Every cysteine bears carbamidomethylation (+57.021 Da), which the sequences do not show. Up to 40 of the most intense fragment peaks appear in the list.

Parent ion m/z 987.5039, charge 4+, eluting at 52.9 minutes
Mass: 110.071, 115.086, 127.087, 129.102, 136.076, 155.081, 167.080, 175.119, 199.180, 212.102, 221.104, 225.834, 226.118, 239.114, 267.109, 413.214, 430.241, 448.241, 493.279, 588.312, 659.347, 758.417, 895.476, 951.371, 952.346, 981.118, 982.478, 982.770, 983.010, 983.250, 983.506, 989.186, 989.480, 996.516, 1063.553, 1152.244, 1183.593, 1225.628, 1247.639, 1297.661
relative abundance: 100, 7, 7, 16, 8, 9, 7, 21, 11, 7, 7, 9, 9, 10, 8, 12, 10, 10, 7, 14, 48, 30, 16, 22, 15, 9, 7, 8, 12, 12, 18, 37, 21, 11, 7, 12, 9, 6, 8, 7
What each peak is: imm(H) 110.071 | y1 175.119 | a2 199.180 | int TH-H2O 221.104 | int PQ 226.118 | int TH 239.114 | int EH 267.109 | y4-NH3 413.214 | y4 430.241 | y9++ 448.241 | b4 493.279 | y6 588.312 | y7 659.347 | y8 758.417 | y9 895.476 | parent-NH3++++ 983.250 | parent-NH3++++ isotope 983.506 | y10 996.516 | y32+++ 1152.244 | b21-H2O++ 1183.593 | y12 1225.628 | b23++ 1297.661
ID: LIEHPSSSHQMLSEIRPQAIEQ[-17.0265]VQTQTHVASAPASR (confidence 0.10); else LIEHPSSSHQ[-17.0265]MLSEIRPQAIEQVQTQTHVASAPASR (confidence 0.10); else LIEHPSSSHQMLSEIRPQ[-17.0265]AIEQVQTQTHVASAPASR (confidence 0.10)

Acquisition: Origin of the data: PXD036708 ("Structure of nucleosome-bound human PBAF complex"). The biological material was derived from Homo sapiens. Sample conditions: strain: Expi293F; material: purified recombinant PBAF complex bound to acetylated nucleosome; treatment: DSS cross-linking with ADP-BeF3. Proteolysis was carried out with trypsin. Precursors were fragmented using HCD; instrument: Q Exactive.